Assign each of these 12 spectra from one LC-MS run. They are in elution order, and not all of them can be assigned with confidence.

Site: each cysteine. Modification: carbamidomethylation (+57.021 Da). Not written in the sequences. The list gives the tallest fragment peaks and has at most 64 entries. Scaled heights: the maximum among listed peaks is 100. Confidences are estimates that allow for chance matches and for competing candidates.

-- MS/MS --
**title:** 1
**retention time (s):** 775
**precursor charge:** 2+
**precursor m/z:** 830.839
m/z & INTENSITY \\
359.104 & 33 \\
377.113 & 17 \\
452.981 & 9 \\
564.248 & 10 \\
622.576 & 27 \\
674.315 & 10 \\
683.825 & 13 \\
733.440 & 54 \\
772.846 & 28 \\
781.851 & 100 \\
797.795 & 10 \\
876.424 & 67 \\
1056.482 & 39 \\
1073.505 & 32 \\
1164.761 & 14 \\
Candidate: DTCIQS(+79.97)PSKECQK - good
PTMs: phosphorylation on S6
Chemical formula: C62H106N19O28PS2
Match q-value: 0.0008
Protein match: Centromere protein C (CENPC, Q03188)
Residues: 68-80
Taxon: Homo sapiens
Precursor neutral mass: 1659.663 Da
What each peak is: 564.248 y4 | 876.424 y7 | 377.113 b3 | 1073.505 y9-H3PO4 | 359.104 b3-H2O | 781.851 parent-H3PO4++

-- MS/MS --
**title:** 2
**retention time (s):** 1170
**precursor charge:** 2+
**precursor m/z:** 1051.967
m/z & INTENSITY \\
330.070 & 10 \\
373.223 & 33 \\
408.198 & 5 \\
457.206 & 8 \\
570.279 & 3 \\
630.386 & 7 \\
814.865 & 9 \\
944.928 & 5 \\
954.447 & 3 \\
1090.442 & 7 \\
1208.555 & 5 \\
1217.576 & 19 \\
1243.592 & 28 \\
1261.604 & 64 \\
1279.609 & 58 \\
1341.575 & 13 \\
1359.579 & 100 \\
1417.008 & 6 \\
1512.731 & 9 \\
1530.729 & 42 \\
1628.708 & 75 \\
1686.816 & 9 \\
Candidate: SNVSSPATPTASSSSSTT(+79.97)PTR - speculative; or SNVSSPATPTASSSSS(+79.97)TTPTR - speculative; or SNVSSPATPTASSSS(+79.97)STTPTR - speculative; or SNVSSPATPTASSS(+79.97)SSTTPTR - speculative
Precursor neutral mass: 2101.919 Da
What each peak is under the best match: 373.223 y3 | 1090.442 y10 | 1359.579 y13 | 1628.708 y16 | 814.865 y16++ | 1261.604 y13-H3PO4 | 1341.575 y13-H2O | 1530.729 y16-H3PO4 | 457.206 b5-H2O

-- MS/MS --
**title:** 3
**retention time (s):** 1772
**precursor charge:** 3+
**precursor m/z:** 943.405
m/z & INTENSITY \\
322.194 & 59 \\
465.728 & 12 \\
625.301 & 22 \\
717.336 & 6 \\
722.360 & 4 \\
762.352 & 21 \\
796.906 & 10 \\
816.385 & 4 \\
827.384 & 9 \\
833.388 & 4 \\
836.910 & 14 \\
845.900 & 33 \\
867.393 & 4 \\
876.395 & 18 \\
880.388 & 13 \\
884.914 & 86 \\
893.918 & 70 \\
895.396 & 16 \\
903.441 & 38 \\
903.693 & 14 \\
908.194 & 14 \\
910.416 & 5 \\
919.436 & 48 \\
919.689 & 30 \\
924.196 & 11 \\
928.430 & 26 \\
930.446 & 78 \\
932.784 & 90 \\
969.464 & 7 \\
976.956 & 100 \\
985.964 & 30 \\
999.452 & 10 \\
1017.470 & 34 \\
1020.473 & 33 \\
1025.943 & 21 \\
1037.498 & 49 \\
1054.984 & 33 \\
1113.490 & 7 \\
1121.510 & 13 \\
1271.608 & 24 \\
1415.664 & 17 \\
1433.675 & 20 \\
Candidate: VDSSTNSSPS(+79.97)PQQSESLSPAHTSDFR - good
PTMs: phosphorylation on S10
Chemical formula: C112H175N34O50P
Protein match: B-cell CLL/lymphoma 7 protein family member B (BCL7B, Q9BQE9)
Residues: 105-130
Taxon: Homo sapiens
Precursor neutral mass: 2827.193 Da
What each peak is: 625.301 y5 | 762.352 y6 | 833.388 y7 | 930.446 y8 | 465.728 y8++ | 1017.470 y9 | 1433.675 y13 | 717.336 y13++ | 893.918 y16++ | 1025.943 y18++ | 999.452 y9-H2O | 1415.664 y13-H2O | 884.914 y16-H2O++ | 928.430 y17-H3PO4++ | 976.956 y18-H3PO4++ | 1020.473 y19-H3PO4++

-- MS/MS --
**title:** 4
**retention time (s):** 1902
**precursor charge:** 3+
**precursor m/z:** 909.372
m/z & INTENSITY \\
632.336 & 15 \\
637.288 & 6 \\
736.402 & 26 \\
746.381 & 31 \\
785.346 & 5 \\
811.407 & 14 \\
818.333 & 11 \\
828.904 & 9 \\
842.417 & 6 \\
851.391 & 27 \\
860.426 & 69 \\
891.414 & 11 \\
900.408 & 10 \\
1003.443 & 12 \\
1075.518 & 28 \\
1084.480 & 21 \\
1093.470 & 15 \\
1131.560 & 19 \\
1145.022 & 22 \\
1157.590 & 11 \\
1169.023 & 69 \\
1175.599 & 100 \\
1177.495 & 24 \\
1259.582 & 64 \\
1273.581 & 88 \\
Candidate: GSMPAYSGNNM(+15.99)DKSDS(+79.97)ELNSEVAAR - tentative; or GSMPAYSGNNM(+15.99)DKS(+79.97)DSELNSEVAAR - speculative
Precursor neutral mass: 2725.094 Da
What each peak is under the best match: 632.336 y6 | 746.381 y7 | 1177.495 y21++ | 1259.582 y12-H3PO4

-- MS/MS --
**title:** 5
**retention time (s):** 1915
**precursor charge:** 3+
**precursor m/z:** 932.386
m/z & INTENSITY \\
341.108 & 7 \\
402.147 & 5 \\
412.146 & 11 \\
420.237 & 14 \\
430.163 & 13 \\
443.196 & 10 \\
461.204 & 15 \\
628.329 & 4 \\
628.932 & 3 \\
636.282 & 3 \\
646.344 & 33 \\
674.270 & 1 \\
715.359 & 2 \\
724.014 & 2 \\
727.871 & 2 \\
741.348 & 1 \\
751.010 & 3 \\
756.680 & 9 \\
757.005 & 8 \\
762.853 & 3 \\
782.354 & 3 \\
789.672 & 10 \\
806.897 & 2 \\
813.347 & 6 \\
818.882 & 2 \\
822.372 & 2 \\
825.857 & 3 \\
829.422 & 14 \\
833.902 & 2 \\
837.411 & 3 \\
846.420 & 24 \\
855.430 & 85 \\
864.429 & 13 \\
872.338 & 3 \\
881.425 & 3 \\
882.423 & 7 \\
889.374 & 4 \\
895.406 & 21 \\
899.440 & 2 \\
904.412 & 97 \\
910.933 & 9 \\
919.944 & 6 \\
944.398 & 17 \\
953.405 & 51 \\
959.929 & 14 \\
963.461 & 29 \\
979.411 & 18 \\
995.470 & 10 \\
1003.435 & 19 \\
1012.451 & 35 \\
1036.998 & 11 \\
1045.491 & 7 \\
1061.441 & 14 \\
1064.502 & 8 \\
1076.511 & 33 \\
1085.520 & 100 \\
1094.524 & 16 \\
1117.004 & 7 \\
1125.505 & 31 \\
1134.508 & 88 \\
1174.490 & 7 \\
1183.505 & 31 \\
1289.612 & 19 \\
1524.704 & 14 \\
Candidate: GEGDAPFSEPGTTS(+79.97)TQRPSS(+79.97)PETATK - speculative; or GEGDAPFSEPGTTSTQRPS(+79.97)S(+79.97)PETATK - speculative; or GEGDAPFSEPGTT(+79.97)STQRPSS(+79.97)PETATK - speculative; or GEGDAPFSEPGTTST(+79.97)QRPSS(+79.97)PETATK - speculative
Precursor neutral mass: 2794.136 Da
What each peak is under the best match: 420.237 y4 | 646.344 y6 | 813.347 y7 | 825.857 y14++ | 953.405 y17++ | 1061.441 y19++ | 1183.505 y21++ | 430.163 b5 | 674.270 b7 | 628.329 y6-H2O | 715.359 y7-H3PO4 | 899.440 y9-H3PO4 | 979.411 y9-H2O | 904.412 y17-H3PO4++ | 944.398 y17-H2O++ | 1012.451 y19-H3PO4++ | 1134.508 y21-H3PO4++ | 1174.490 y21-H2O++ | 341.108 b4-H2O | 412.146 b5-H2O | 872.338 b9-H2O | 461.204 PFSE internal

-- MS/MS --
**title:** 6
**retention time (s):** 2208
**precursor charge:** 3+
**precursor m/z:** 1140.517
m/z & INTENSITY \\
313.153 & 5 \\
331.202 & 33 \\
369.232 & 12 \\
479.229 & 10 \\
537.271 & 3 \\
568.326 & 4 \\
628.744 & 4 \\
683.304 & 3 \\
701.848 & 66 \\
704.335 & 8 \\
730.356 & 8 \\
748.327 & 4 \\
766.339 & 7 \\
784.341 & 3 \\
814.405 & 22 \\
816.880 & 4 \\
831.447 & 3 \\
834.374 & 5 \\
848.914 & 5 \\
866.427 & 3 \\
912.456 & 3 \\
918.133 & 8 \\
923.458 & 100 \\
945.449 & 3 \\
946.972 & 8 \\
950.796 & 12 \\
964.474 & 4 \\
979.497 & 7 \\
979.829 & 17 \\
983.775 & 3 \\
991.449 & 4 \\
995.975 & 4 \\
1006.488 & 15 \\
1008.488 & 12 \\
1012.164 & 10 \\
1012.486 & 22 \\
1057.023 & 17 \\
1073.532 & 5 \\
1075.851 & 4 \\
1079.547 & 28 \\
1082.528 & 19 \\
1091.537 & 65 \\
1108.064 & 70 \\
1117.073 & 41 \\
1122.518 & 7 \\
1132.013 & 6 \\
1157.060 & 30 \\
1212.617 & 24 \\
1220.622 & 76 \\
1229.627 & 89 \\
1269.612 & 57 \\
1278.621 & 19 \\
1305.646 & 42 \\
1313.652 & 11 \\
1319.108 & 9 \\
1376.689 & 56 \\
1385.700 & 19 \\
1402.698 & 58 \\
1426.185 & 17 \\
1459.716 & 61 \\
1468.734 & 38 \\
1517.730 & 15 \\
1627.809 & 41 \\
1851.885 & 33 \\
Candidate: GTEPS(+79.97)PGGTPQPSRPVS(+79.97)PAGPPEGVPEEAQPPR - good
PTMs: phosphorylation on S5 and phosphorylation on S17
Chemical formula: C140H221N41O55P2
Protein match: B-cell CLL/lymphoma 7 protein family member C (BCL7C, Q8WUZ0)
Residues: 110-142
Taxon: Homo sapiens
Precursor neutral mass: 3418.529 Da
What each peak is: 568.326 y5 | 923.458 y8 | 1079.547 y10 | 1305.646 y12 | 1402.698 y13 | 701.848 y13++ | 1459.716 y14 | 730.356 y14++ | 1627.809 y16 | 814.405 y16++ | 995.975 y19++ | 1278.621 y24++ | 848.914 y17-H3PO4++ | 946.972 y19-H3PO4++ | 1117.073 y22-H3PO4++ | 1157.060 y22-H2O++ | 1229.627 y24-H3PO4++ | 1269.612 y24-H2O++ | 1385.700 y28-H3PO4++ | 1426.185 y28-NH3++ | 1517.730 y30-H3PO4++ | 766.339 b9-H3PO4 | 991.449 b11-H3PO4 | 313.153 QPS internal

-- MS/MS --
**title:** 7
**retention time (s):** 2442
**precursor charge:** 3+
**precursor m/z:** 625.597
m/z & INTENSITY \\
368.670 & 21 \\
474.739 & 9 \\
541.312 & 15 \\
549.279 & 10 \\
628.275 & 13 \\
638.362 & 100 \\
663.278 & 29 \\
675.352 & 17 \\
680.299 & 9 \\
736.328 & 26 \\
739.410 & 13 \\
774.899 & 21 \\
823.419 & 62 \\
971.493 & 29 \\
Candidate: TPSS(+79.97)PLQSCTPSLS(+79.97)PR - speculative; or T(+79.97)PSSPLQSCTPSLS(+79.97)PR - speculative; or TPSS(+79.97)PLQSCTPS(+79.97)LSPR - speculative; or T(+79.97)PSSPLQSCTPS(+79.97)LSPR - speculative
Precursor neutral mass: 1873.769 Da
What each peak is under the best match: 736.328 y6 | 368.670 y6++ | 663.278 b6 | 541.312 y5-H3PO4 | 638.362 y6-H3PO4 | 739.410 y7-H3PO4

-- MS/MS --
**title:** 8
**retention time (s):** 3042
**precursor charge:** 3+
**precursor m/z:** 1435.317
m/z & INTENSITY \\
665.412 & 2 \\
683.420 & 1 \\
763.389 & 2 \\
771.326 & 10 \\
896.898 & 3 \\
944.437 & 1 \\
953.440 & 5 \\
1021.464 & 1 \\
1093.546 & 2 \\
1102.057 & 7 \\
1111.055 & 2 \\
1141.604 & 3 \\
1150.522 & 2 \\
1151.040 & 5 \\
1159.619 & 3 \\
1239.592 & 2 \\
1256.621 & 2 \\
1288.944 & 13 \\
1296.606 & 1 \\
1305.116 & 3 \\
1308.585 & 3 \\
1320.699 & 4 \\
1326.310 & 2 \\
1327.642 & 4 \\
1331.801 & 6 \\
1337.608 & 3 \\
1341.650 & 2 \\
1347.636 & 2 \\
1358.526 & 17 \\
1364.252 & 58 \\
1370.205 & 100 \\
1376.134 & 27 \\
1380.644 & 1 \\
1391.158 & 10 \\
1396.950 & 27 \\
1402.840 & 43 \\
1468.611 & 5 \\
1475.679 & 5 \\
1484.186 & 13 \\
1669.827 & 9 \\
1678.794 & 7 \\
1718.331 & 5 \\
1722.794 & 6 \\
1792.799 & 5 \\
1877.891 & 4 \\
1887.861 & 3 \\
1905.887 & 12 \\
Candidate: DREGPTDHLESACPLNLPLQNNHTAADMYLS(+79.97)PVRS(+79.97)PK - fair; or DREGPTDHLESACPLNLPLQNNHTAADMY(+79.97)LSPVRS(+79.97)PK - speculative; or DREGPTDHLESACPLNLPLQNNHTAADMY(+79.97)LS(+79.97)PVRSPK - speculative
Protein match: Retinoblastoma-associated protein (RB1, P06400)
Residues: 578-614
Taxon: Homo sapiens
Precursor neutral mass: 4302.929 Da
What each peak is under the best match: 763.389 y6 | 771.326 b7 | 1021.464 b9 | 1150.522 b10 | 1308.585 b12 | 1468.611 b13 | 1792.799 b16 | 896.898 b16++ | 1905.887 b17 | 953.440 b17++ | 1305.116 b23++ | 1391.158 b25++ | 1484.186 b27++ | 665.412 y6-H3PO4 | 1239.592 y10-H3PO4 | 1151.040 y20-H3PO4++ | 1718.331 y30-H3PO4++ | 1887.861 b17-H2O | 944.437 b17-H2O++ | 1296.606 b23-NH3++ | 1475.679 b27-NH3++ | 1678.794 b30-H2O++ | 1877.891 a17

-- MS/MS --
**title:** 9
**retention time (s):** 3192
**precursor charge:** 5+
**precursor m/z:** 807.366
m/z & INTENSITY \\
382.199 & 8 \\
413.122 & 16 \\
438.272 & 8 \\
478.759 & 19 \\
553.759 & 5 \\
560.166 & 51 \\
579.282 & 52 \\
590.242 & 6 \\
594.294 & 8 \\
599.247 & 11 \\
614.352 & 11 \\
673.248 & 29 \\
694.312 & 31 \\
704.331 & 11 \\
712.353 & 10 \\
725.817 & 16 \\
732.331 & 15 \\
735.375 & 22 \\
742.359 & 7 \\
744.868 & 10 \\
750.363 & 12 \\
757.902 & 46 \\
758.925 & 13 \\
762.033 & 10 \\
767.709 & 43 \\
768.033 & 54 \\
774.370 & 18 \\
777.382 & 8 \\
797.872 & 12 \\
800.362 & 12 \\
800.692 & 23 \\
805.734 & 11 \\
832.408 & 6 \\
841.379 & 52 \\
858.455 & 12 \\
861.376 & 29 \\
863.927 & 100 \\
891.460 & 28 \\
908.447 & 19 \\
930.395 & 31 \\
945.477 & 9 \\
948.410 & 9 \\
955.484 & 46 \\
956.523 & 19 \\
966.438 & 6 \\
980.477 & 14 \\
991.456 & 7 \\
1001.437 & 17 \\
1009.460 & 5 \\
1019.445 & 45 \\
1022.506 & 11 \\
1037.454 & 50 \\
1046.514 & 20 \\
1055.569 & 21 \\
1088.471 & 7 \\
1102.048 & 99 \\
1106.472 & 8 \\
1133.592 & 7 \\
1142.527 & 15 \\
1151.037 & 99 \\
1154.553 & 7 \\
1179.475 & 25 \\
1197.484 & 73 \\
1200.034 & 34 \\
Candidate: EGPTDHLESACPLNLPLQNNHTAADMYLS(+79.97)PVRS(+79.97)PK - tentative
Precursor neutral mass: 4031.794 Da
What each peak is: 382.199 y6++ | 930.395 y7 | 1200.034 y20++ | 800.362 y20+++ | 1037.454 b10 | 1197.484 b11 | 599.247 b11++ | 832.408 y7-H3PO4 | 1151.037 y20-H3PO4++ | 732.331 b7-H2O | 861.376 b8-H2O | 948.410 b9-H2O | 1019.445 b10-H2O | 1179.475 b11-H2O | 590.242 b11-H2O++ | 1009.460 a10 | 438.272 PLNL internal | 800.692 y20+++ isotope

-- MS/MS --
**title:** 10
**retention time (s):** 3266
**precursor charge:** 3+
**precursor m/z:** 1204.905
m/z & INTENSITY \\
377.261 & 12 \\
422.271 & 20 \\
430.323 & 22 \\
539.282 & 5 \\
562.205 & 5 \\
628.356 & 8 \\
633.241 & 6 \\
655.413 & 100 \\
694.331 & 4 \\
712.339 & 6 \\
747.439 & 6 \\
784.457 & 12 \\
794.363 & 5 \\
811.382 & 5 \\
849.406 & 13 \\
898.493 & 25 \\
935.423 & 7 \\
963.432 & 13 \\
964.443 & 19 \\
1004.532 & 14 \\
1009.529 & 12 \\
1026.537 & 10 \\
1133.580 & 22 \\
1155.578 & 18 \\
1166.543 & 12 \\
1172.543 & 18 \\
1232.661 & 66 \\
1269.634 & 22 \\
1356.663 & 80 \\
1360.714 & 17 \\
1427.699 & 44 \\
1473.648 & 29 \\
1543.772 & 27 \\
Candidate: KPPVPLDWAEVQS(+79.97)QGEETNASDQQNEPQLGLK - fair; or KPPVPLDWAEVQSQGEET(+79.97)NASDQQNEPQLGLK - speculative
Protein match: SUMO-activating enzyme subunit 2 (UBA2, Q9UBT2)
Residues: 277-308
Taxon: Homo sapiens
Precursor neutral mass: 3611.693 Da
What each peak is under the best match: 655.413 y6 | 784.457 y7 | 898.493 y8 | 1026.537 y9 | 1269.634 y11 | 1356.663 y12 | 1427.699 y13 | 422.271 b4 | 747.439 b7 | 1004.532 b9 | 1133.580 b10 | 1232.661 b11 | 1360.714 b12 | 1172.543 b21++ | 1009.529 y9-NH3

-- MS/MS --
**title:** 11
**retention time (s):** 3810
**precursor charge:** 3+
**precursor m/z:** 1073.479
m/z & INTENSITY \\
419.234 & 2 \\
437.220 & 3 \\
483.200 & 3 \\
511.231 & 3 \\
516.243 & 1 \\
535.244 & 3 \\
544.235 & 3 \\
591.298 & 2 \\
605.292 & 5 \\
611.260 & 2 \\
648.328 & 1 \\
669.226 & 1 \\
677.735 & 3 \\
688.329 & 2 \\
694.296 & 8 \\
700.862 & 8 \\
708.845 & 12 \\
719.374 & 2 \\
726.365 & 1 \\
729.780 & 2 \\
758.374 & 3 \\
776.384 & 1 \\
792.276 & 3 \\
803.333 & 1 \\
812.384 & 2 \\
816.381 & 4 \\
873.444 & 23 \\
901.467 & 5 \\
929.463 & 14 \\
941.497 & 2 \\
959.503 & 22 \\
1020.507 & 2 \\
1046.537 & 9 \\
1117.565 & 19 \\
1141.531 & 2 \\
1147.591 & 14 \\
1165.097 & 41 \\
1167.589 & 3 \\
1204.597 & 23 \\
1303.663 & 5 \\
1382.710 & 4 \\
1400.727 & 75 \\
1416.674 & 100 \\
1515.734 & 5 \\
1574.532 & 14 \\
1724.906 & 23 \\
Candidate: NS(+79.97)PMAQT(+79.97)PPCHLPNIPGVTSPGTLIEDSK - good
PTMs: phosphorylation on S2 and phosphorylation on T7
Chemical formula: C131H214N36O50P2S2
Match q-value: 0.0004
Protein match: Eukaryotic translation initiation factor 4E-binding protein 2 (EIF4EBP2, Q13542)
Residues: 64-92
Taxon: Homo sapiens
Precursor neutral mass: 3217.415 Da
What each peak is: 591.298 y5 | 959.503 y9 | 1046.537 y10 | 1147.591 y11 | 1303.663 y13 | 1400.727 y14 | 700.862 y14++ | 1724.906 y17 | 1165.097 y22++ | 941.497 y9-H2O | 1382.710 y14-H2O | 483.200 b5-H3PO4 | 611.260 b6-H3PO4 | 792.276 b7-H3PO4

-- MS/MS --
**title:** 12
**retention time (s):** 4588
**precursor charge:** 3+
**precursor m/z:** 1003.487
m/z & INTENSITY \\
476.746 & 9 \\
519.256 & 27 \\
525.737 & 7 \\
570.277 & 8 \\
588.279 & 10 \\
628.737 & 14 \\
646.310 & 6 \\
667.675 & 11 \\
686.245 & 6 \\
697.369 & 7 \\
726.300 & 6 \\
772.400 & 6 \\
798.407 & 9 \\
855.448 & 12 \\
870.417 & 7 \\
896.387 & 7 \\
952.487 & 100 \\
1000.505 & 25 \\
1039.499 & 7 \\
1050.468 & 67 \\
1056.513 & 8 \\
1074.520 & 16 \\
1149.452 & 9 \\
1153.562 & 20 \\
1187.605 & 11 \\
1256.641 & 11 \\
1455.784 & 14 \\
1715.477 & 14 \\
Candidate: DAGVGGLTQAGFLSGELALNSPGPLS(+79.97)PSGMK - good
PTMs: phosphorylation on S26
Chemical formula: C127H207N34O46PS
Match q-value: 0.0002
Protein match: Transcription factor E2-alpha (TCF3, P15923)
Residues: 114-144
Taxon: Homo sapiens
Precursor neutral mass: 3007.439 Da
What each peak is: 519.256 y5 | 686.245 y6 | 896.387 y8 | 1050.468 y10 | 525.737 y10++ | 570.277 b7 | 870.417 b10 | 1074.520 b12 | 1187.605 b13 | 588.279 y6-H3PO4 | 798.407 y8-H3PO4 | 855.448 y9-H3PO4 | 952.487 y10-H3PO4 | 476.746 y10-H3PO4++ | 1039.499 y11-H3PO4 | 1153.562 y12-H3PO4 | 1056.513 b12-H2O | 1256.641 b14-H2O

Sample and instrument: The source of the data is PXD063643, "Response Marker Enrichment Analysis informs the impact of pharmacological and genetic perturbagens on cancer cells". The material is from Homo sapiens. Enzyme used for proteolysis: trypsin. Acquisition was done on Q Exactive.